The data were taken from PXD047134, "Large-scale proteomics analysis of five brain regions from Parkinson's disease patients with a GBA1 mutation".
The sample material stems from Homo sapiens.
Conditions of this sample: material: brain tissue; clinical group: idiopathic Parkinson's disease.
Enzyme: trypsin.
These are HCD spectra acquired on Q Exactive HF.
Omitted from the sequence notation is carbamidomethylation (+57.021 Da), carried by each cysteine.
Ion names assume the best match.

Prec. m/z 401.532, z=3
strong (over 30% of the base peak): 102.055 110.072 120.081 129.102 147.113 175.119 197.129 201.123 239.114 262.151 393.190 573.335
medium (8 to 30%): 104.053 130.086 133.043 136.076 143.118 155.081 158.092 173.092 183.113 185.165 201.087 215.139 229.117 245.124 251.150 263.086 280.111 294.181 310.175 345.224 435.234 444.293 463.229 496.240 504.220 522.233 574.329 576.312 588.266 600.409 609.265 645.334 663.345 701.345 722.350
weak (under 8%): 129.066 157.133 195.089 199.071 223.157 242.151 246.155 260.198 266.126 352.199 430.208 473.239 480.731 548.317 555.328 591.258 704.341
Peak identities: 175.119: y1 +R | 262.151: y2 +S | 393.190: y3 +M | 522.233: y4 +E | 609.265: y5 +S | 722.350: y6 +L | 430.208: y7++ +H | 480.731: y8++ +T | 158.092: y1-NH3 | 245.124: y2-NH3 | 504.220: y4-H2O | 591.258: y5-H2O | 704.341: y6-H2O | 463.229: b4-H2O | 576.312: b5-H2O | 663.345: b6-H2O | 102.055: a1 | 215.139: a2 | 352.199: LTH internal | 104.053: immonium M | 110.072: immonium H
Proposed peptide: ELTHLSEMSR (confidence 0.99)
Mods: none | Calculated monoisotopic mass: 1201.5761 Da | Matched intensity: 34% | Backbone bonds with an ion: 8 of 9 | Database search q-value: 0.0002 | Precursor neutral mass: 1201.574 Da